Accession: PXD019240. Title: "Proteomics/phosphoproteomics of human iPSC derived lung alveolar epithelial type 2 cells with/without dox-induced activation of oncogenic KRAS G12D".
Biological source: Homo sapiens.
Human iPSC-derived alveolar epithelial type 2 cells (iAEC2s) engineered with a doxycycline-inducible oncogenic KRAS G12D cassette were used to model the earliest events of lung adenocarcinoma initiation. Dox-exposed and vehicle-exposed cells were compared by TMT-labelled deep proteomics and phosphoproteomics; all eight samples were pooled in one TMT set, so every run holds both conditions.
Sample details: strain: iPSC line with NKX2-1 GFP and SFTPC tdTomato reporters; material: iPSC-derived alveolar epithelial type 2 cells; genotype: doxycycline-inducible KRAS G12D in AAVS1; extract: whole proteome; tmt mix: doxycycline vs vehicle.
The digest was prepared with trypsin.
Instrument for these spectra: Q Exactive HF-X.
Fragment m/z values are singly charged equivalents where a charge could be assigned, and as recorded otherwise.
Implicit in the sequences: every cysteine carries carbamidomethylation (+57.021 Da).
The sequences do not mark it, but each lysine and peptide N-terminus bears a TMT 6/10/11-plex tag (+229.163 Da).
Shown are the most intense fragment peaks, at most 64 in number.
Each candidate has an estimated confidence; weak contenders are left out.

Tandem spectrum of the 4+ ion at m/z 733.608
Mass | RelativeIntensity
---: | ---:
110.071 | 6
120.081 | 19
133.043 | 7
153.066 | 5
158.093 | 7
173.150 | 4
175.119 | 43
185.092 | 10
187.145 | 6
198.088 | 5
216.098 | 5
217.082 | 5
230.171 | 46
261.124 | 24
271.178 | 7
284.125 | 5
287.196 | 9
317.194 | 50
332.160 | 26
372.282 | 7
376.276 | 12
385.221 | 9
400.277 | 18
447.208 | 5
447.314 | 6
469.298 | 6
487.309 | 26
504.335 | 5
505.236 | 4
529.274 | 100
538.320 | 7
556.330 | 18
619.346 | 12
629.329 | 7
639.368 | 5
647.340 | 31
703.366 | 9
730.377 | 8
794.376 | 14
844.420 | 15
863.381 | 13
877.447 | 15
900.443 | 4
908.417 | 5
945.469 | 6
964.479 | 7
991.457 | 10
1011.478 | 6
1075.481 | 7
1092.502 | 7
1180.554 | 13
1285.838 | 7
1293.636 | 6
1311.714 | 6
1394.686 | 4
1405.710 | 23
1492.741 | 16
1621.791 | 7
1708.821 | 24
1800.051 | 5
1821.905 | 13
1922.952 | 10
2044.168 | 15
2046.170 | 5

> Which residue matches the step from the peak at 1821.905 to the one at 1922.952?
The gap comes to 101.047. The residue that fits is threonine (T), residue mass 101.048.

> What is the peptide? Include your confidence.
GISCM[+15.9949]NTTLSESPFKCDPDAAR, 0.99

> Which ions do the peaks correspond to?
- 120.081: imm. F
- 133.043: imm. C(cam)
- 158.093: y1-NH3
- 175.119: y1
- 185.092: int(SP)
- 198.088: int(NT-H2O)
- 216.098: int(NT)
- 217.082: int(SE)
- 230.171: intact tag
- 284.125: int(PDA)
- 317.194: y3
- 332.160: int(SPF)
- 372.282: a2
- 400.277: b2
- 469.298: b3-H2O
- 487.309: b3
- 529.274: y5
- 619.346: a4
- 629.329: b4-H2O
- 647.340: b4
- 703.366: y10++
- 730.377: b5-CH4SO
- 794.376: b5
- 844.420: b6-CH4SO
- 877.447: int(PFKCD)
- 908.417: b6
- 945.469: b7-CH4SO
- 991.457: b7-H2O
- 1092.502: b8-H2O
- 1405.710: y10
- 1492.741: y11
- 1621.791: y12
- 1708.821: y13
- 1821.905: y14
- 1922.952: y15